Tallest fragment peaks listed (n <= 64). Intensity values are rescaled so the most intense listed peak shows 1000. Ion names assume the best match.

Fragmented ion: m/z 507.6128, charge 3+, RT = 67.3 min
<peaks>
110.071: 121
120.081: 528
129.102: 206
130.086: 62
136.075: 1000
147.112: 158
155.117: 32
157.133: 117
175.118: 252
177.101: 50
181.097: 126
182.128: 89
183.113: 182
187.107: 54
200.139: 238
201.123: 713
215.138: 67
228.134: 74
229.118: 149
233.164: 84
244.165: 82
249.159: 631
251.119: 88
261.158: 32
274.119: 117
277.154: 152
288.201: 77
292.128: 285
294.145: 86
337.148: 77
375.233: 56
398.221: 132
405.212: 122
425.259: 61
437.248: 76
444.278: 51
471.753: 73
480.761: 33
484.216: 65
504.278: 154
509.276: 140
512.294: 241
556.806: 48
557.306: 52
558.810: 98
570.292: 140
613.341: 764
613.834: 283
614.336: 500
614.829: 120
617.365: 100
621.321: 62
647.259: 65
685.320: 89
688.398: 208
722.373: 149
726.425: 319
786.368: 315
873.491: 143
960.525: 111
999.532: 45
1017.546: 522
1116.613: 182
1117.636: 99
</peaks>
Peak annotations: y1 +R 175.118; y2 +L 288.201; y3 +H 425.259; y4 +S 512.294; y5 +T 613.341; y6 +I 726.425; y7 +F 873.491; y7++ 437.248; y8 +S 960.525; y8++ 480.761; y9 +G 1017.546; y9++ 509.276; y10 +V 1116.613; y10++ 558.810; b2 +IY 277.154; b3 +Q 405.212; b4 +V 504.278; y9-H2O 999.532; y11-H2O++ 613.834; a2 249.159; int QV-CO 200.139; int IT 215.138; int QV 228.134; int FI-CO 233.164; int FI 261.158; int YQ 292.128; imm. H 110.071; imm. F 120.081; imm. Y 136.075
Top hit: IYQVGSFITSHLR
P(correct): 99%
Molecular formula: C70H109N19O19
Monoisotopic mass: 1519.8147 Da
Intensity explained: 59%
Cleavages seen: 11 of 12
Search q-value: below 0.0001
Measured neutral mass: 1519.817 Da
Stretches of unproven order: I1-Y2

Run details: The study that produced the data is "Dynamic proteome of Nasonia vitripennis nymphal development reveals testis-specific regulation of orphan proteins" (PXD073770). The sample derives from Nasonia vitripennis. Protease for the digest: trypsin. The instrument was Q Exactive HF.